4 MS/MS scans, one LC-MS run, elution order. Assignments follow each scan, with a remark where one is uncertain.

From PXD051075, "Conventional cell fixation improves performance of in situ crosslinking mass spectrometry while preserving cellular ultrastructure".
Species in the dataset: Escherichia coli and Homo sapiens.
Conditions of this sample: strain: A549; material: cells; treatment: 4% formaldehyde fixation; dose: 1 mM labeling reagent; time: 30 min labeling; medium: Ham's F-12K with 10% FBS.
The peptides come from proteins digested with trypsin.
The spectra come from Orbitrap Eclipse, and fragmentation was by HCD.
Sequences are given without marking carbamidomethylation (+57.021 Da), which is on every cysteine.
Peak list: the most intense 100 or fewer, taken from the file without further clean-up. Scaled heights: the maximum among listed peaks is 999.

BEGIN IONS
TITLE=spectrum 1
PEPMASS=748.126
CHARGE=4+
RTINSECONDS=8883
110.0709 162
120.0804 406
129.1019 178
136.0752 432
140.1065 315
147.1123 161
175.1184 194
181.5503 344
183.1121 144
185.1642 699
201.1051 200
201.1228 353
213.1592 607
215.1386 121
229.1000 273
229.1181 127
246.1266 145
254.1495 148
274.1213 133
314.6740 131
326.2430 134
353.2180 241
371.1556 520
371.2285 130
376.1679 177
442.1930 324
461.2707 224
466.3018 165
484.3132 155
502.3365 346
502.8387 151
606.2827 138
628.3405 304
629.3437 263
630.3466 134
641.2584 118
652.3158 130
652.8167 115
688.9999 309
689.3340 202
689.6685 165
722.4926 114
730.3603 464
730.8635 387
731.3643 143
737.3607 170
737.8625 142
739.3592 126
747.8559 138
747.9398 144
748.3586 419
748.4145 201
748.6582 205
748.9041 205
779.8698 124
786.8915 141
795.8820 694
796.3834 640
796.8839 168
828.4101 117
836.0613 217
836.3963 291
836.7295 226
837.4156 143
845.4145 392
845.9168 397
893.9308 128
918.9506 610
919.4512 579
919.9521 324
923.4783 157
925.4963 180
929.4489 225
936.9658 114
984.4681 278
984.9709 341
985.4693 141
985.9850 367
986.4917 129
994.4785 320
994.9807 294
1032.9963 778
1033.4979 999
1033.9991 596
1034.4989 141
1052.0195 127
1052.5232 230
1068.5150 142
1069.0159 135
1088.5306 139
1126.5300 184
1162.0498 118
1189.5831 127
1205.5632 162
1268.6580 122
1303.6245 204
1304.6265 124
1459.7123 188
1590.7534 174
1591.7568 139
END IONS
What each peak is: {"110.0709": "Imm-H", "120.0804": "Imm-F", "129.1019": "y(1)-H2O", "136.0752": "Imm-Y", "147.1123": "y(1)", "183.1121": "internal-IS-H2O", "185.1642": "a(2)", "201.1051": "internal-PM-CO", "201.1228": "internal-IS", "213.1592": "b(2)", "229.1000": "internal-PM", "326.2430": "b(3)", "371.1556": "internal-PSAD", "376.1679": "internal-PMF", "442.1930": "internal-PSADA", "461.2707": "y(4)", "466.3018": "b(5)-H2O", "484.3132": "b(5)", "652.3158": "y(10)^2+", "652.8167": "y(10)^2+ M+1", "688.9999": "y(17)^3+", "689.3340": "y(17)^3+ M+1", "689.6685": "y(17)^3+ M+2", "730.3603": "y(12)^2+", "730.8635": "y(12)^2+ M+1", "731.3643": "y(12)^2+ M+2", "739.3592": "y(6)", "795.8820": "y(13)^2+", "796.3834": "y(13)^2+ M+1", "796.8839": "y(13)^2+ M+2", "836.0613": "y(22)^3+", "836.3963": "y(22)^3+ M+1", "836.7295": "y(22)^3+ M+2", "845.4145": "y(14)^2+", "845.9168": "y(14)^2+ M+1", "918.9506": "y(15)^2+", "919.4512": "y(15)^2+ M+1", "919.9521": "y(15)^2+ M+2", "923.4783": "y(7)", "925.4963": "b(10)", "984.4681": "y(16)^2+", "984.9709": "y(16)^2+ M+1", "985.4693": "y(16)^2+ M+2", "1032.9963": "y(17)^2+", "1033.4979": "y(17)^2+ M+1", "1033.9991": "y(17)^2+ M+2", "1034.4989": "y(17)^2+ M+3", "1052.5232": "y(8)", "1068.5150": "y(18)^2+", "1069.0159": "y(18)^2+ M+1", "1189.5831": "y(9)", "1303.6245": "y(10)", "1304.6265": "y(10) M+1", "1459.7123": "y(12)", "1590.7534": "y(13)", "1591.7568": "y(13) M+1"}
Peptide: VIISAPSADAPMFVMGVNHEK(prop)YDNSLK (0.90)
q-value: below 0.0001; Measured neutral mass: 2988.475 Da; Stretches of unproven order: V1-I2, S4-A5, P6-D9, G16-V17, Y22-D23, N24-L26

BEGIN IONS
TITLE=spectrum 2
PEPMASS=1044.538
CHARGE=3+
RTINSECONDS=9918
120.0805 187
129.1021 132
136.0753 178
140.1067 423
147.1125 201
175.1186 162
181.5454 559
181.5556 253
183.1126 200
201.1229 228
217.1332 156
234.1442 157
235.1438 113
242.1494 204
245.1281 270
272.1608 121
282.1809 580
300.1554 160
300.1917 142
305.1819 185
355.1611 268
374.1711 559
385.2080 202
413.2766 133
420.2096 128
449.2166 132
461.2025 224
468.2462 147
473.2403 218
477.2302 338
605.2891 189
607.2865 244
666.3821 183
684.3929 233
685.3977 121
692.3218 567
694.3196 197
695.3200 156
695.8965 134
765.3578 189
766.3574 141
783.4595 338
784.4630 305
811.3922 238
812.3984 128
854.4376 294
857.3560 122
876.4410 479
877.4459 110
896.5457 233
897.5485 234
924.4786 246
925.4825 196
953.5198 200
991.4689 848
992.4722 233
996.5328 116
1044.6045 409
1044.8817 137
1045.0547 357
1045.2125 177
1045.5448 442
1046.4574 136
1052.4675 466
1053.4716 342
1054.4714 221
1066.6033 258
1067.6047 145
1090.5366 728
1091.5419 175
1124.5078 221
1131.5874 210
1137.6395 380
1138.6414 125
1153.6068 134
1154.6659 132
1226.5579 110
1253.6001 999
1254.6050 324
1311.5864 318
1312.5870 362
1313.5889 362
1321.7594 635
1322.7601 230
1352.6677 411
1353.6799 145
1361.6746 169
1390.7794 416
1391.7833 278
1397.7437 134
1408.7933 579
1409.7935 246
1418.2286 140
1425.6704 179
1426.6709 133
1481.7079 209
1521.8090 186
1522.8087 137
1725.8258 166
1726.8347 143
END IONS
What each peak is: {"129.1021": "y(1)-H2O", "147.1125": "y(1)", "272.1608": "internal-SLA", "282.1809": "b(3)-H2O", "300.1554": "internal-ADL", "300.1917": "b(3)", "355.1611": "internal-PAAD", "385.2080": "internal-AEK(prop)", "449.2166": "y(4)", "468.2462": "internal-PAADL", "607.2865": "y(6)", "666.3821": "b(6)-H2O", "684.3929": "b(6)", "685.3977": "b(6) M+1", "694.3196": "y(7)", "695.3200": "y(7) M+1", "765.3578": "y(8)", "766.3574": "y(8) M+1", "783.4595": "b(7)", "784.4630": "b(7) M+1", "896.5457": "b(8)", "897.5485": "b(8) M+1", "1052.4675": "y(11)", "1053.4716": "y(11) M+1", "1054.4714": "y(11) M+2", "1311.5864": "y(14)", "1312.5870": "y(14) M+1", "1313.5889": "y(14) M+2", "1418.2286": "b(29)-H2O^2+"}
Peptide: VSLAEK(prop)VIPAADLSQQISTAGTEASGTGNMK via the M+1 peak (0.40)
Measured neutral mass: 3130.592 Da (M+1 peak)

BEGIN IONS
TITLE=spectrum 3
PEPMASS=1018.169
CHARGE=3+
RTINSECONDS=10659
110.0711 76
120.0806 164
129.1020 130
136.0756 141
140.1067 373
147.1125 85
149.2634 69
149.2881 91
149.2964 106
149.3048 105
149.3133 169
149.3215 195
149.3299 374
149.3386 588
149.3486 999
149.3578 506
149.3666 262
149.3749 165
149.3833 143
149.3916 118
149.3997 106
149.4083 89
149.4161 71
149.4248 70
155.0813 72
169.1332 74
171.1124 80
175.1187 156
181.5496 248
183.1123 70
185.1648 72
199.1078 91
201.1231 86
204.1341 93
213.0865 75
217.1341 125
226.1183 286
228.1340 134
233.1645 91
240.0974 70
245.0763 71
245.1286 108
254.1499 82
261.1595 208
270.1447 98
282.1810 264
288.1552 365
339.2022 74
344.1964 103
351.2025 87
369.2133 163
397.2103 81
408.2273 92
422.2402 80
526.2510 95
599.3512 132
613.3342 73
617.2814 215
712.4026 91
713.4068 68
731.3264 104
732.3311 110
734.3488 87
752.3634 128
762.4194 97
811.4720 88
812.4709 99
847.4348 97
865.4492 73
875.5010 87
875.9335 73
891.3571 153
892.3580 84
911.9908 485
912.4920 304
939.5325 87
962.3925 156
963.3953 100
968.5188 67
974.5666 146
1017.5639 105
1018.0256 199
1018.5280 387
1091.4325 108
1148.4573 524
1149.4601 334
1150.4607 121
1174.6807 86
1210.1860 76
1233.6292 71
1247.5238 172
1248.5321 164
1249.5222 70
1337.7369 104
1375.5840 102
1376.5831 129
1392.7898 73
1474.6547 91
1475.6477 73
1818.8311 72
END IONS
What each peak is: {"120.0806": "Imm-F", "175.1187": "y(1)", "233.1645": "a(2)", "261.1595": "b(2)", "408.2273": "b(3)", "617.2814": "y(5)", "731.3264": "y(6)", "732.3311": "y(6) M+1", "734.3488": "b(7)-H2O", "752.3634": "b(7)", "847.4348": "b(8)-H2O", "865.4492": "b(8)", "891.3571": "y(7)", "892.3580": "y(7) M+1", "962.3925": "y(8)", "963.3953": "y(8) M+1", "1091.4325": "y(9)", "1148.4573": "y(10)", "1149.4601": "y(10) M+1", "1150.4607": "y(10) M+2", "1247.5238": "y(11)", "1248.5321": "y(11) M+1", "1375.5840": "y(12)", "1376.5831": "y(12) M+1", "1474.6547": "y(13)", "1475.6477": "y(13) M+1"}
Peptide: IFFAGDTIPK(prop)SPFVVQVGEACNPNACR via the M+2 peak (0.90)
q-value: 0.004; Measured neutral mass: 3051.485 Da (M+2 peak); Stretches of unproven order: I1-F2, A4-T7, P9-V14, P23-C26

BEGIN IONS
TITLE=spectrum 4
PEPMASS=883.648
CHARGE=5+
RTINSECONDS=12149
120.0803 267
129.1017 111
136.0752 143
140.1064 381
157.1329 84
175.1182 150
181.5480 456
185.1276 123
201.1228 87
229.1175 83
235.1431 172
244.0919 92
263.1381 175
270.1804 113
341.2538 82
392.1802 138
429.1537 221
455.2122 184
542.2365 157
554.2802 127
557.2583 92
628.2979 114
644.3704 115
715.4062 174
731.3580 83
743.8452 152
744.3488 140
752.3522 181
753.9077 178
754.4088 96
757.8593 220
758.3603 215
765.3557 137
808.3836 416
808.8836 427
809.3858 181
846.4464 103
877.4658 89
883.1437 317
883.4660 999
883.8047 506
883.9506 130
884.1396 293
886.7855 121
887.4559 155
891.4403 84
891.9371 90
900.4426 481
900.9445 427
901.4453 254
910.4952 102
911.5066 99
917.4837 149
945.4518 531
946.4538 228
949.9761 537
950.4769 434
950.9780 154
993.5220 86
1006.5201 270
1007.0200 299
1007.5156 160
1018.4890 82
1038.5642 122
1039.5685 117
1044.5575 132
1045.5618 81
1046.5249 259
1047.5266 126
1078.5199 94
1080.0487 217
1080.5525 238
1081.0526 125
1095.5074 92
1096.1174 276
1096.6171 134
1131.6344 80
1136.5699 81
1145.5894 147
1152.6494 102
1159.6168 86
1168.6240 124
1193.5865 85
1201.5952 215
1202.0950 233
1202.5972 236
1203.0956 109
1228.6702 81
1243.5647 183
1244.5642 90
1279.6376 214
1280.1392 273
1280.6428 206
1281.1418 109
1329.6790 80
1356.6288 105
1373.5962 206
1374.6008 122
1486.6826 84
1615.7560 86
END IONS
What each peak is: {"120.0803": "Imm-F", "136.0752": "Imm-Y", "175.1182": "y(1)", "201.1228": "internal-VE-CO", "229.1175": "internal-VE", "235.1431": "a(2)", "244.0919": "internal-DQ", "263.1381": "b(2)", "270.1804": "internal-IVG", "392.1802": "b(3)", "429.1537": "internal-PCGN", "455.2122": "internal-PIED", "542.2365": "internal-PCGNI", "554.2802": "internal-PIEDV", "557.2583": "y(4)", "628.2979": "y(5)", "731.3580": "b(6)", "757.8593": "y(13)^2+", "758.3603": "y(13)^2+ M+1", "765.3557": "y(6)", "808.3836": "y(14)^2+", "808.8836": "y(14)^2+ M+1", "809.3858": "y(14)^2+ M+2", "891.4403": "y(15)-H2O^2+", "891.9371": "y(15)-H2O^2+ M+1", "900.4426": "y(15)^2+", "900.9445": "y(15)^2+ M+1", "901.4453": "y(15)^2+ M+2", "945.4518": "b(8)", "946.4538": "b(8) M+1", "949.9761": "y(16)^2+", "950.4769": "y(16)^2+ M+1", "950.9780": "y(16)^2+ M+2", "1006.5201": "y(17)^2+", "1007.0200": "y(17)^2+ M+1", "1007.5156": "y(17)^2+ M+2", "1080.0487": "y(18)^2+", "1080.5525": "y(18)^2+ M+1", "1081.0526": "y(18)^2+ M+2", "1201.5952": "y(20)^2+", "1202.0950": "y(20)^2+ M+1", "1202.5972": "y(20)^2+ M+2", "1203.0956": "y(20)^2+ M+3", "1243.5647": "y(10)", "1244.5642": "y(10) M+1", "1279.6376": "y(22)^2+", "1280.1392": "y(22)^2+ M+1", "1280.6428": "y(22)^2+ M+2", "1281.1418": "y(22)^2+ M+3", "1373.5962": "b(12)", "1374.6008": "b(12) M+1", "1486.6826": "b(13)", "1615.7560": "y(14)"}
Peptide: YVEPIEDVPCGNIVGLVGVDQFLVK(prop)TGTITTFEHAHNMR via the M+2 peak (0.90)
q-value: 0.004; Measured neutral mass: 4413.204 Da (M+2 peak); Stretches of unproven order: Y1-V2, P4-E6, D7-V8, P9-N12, V14-V17, G18-V19, D20-Q21, G27-I29, T30-E33, H36-M38